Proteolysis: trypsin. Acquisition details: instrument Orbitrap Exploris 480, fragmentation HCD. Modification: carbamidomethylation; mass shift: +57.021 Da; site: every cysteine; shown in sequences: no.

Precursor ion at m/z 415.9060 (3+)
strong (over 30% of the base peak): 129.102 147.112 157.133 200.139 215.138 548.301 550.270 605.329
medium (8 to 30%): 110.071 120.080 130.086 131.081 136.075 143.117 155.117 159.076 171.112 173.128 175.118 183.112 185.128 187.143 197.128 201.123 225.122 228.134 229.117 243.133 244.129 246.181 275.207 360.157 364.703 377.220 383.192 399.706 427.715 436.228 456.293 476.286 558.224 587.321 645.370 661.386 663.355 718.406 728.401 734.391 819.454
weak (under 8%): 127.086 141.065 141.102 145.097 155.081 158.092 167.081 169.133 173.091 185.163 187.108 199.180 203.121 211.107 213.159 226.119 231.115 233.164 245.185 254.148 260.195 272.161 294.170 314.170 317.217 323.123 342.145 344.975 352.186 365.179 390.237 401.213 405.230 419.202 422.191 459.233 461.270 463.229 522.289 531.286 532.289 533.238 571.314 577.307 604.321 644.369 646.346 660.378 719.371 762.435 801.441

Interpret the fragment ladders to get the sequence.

The precursor m/z of 415.9060 at charge 3+ translates to a neutral mass of 1244.696 Da.

Reading from the C-terminal end, the y series starts at water plus a proton (19.018):
y1 147.112: +128.094 = K
y2 275.207: +128.095 = K
y3 390.237: +115.030 = D
y4 461.270: +71.033 = A
y5 548.301: +87.031 = S
y6 661.386: +113.085 = L/I
y7 762.435: +101.049 = T
y8 819.454: +57.019 = G
Gap from the last y ion to MH+: 426.25 = a gap that this step does not resolve

Reading from the N-terminal end, the b series starts at a proton (1.007):
b2 185.128: +184.121 = possibly A + L/I (order not shown)
b3 314.170: +129.042 = E

b 314.170 plus y 819.454 differs from the neutral mass plus two protons by 113.09 = L/I

Putting the steps together: [gap 184.121]ELGTLSADKK. This is not a full sequence. L is written for L/I.

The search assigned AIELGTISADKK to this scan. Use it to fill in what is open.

184.121 Da is AI, whose residues add up to 184.121.
Whole peptide: calculated 1244.698 Da, measured 1244.696.

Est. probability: 99%
Labelled peaks:
m/z 147.112: y1
m/z 275.207: y2
m/z 390.237: y3
m/z 461.270: y4
m/z 548.301: y5
m/z 661.386: y6
m/z 762.435: y7
m/z 819.454: y8
m/z 185.128: b2
m/z 314.170: b3
m/z 129.102: y1-H2O
m/z 130.086: y1-NH3
m/z 187.108: y3-NH3++
m/z 801.441: y8-H2O
m/z 522.289: y10-H2O++
m/z 157.133: a2
m/z 254.148: internal-LGT-H2O
m/z 272.161: internal-LGT